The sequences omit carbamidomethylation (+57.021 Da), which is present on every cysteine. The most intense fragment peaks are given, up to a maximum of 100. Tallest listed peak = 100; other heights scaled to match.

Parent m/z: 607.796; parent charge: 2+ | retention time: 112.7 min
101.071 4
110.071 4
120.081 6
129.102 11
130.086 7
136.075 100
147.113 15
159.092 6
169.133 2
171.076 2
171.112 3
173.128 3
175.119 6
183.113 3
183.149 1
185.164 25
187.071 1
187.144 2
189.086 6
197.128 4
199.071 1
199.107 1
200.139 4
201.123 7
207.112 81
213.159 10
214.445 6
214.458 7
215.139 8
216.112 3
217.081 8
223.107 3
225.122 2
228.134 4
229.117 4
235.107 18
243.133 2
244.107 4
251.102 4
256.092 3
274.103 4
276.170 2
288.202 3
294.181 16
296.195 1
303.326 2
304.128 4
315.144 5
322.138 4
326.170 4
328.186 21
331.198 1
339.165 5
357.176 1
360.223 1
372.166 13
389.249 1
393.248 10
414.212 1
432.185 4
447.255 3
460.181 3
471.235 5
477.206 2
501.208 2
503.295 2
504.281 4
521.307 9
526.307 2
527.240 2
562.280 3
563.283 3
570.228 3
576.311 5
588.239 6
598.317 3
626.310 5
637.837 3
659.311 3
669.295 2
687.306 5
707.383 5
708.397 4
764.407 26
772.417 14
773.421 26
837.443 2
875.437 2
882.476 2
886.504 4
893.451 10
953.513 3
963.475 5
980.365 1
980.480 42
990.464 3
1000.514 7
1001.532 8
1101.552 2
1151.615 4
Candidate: AYSEGWQVFK (prob. 99%)
Modifications: none | Molecular formula: C58H79N13O16 | Monoisotopic mass: 1213.5768 Da | Cleavages seen: 8 of 9 | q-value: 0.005 | Termini: one end was not made by the enzyme
Peak assignments: 136.075 (imm. Y) | 207.112 (a2) | 980.480 (y8) | 764.407 (y6) | 235.107 (b2) | 294.181 (y2) | 147.113 (y1) | 372.166 (int GWQ) | 129.102 (y1-H2O) | 393.248 (y3) | 893.451 (y7) | 521.307 (y4) | 217.081 (int SE) | 130.086 (y1-NH3) | 120.081 (imm. F) | 189.086 (int SE-CO) | 159.092 (imm. W) | 707.383 (y5) | 315.144 (int WQ) | 471.235 (int GWQV) | 274.103 (int SEG) | 504.281 (y4-NH3) | 200.139 (int QV-CO) | 228.134 (int QV) | 304.128 (b3-H2O) | 101.071 (imm. Q) | 251.102 (int YS) | 322.138 (b3) | 244.107 (int GW) | 460.181 (int SEGW) | 223.107 (int YS-CO) | 216.112 (int GW-CO) | 256.092 (int SEG-H2O) | 501.208 (int EGWQ) | 503.295 (y4-H2O) | 276.170 (y2-H2O) | 875.437 (y7-H2O) | 199.071 (int SE-H2O) | 414.212 (int WQV) | 187.071 (int EG)

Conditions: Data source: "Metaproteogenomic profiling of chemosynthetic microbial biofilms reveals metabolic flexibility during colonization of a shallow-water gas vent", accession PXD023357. Recorded for this sample: organism: microbial mat metagenome (Epsilon- and Gammaproteobacteria); material: filamentous microbial biofilm; setting: shallow-water marine gas vent, about 3 m depth; extract: total protein, Laemmli buffer and urea, in-gel trypsin digest; method: label-free nanoLC-MS/MS, C18, Q Exactive HF, data-dependent acquisition. The digestion used trypsin.